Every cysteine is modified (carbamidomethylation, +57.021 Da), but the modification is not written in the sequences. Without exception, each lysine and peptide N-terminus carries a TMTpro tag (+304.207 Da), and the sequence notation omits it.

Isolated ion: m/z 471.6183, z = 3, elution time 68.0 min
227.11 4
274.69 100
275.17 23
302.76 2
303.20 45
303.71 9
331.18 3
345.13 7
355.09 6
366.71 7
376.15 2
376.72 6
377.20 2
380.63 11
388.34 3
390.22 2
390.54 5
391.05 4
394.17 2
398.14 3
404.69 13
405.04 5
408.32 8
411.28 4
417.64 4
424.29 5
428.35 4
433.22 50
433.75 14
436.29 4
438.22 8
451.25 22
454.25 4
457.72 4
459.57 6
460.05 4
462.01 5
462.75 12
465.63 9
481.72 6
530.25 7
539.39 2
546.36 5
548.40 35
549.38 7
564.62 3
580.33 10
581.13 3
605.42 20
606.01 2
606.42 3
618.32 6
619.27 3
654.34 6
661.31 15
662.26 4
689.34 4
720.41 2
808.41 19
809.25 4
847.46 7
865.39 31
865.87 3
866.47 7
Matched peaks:
y_1 451.25
y_2 548.40
y_2++ 274.69
y_3 605.42
y_3++ 303.20
y_4++ 376.72
b_2 546.36
b_3 661.31
b_4 808.41
b_4++ 404.69
b_5 865.39
b_5-H2O 847.46
a_1 390.22
b_5++ or y_1-H2O 433.22
precursor-H2O+++ 465.63
y_2 isotope 549.38
b_3 isotope 662.26
b_4 isotope 809.25
Match: LQDFGPK - 0.99
Modified residues: only the fixed ones
Monoisotopic mass: 1411.8320 Da
Matched intensity: 61%
Bond coverage: 5 of 6

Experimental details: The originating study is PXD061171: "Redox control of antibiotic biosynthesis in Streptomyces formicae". Organism(s): Streptomyces formicae. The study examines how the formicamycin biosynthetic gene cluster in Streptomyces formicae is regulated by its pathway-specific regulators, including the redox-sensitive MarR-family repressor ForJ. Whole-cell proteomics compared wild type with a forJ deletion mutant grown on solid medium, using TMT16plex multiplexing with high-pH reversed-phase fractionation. enzyme=trypsin. MS instrument: Orbitrap Eclipse | fragmentation: CID. Fragment tolerance: 0.5 m/z.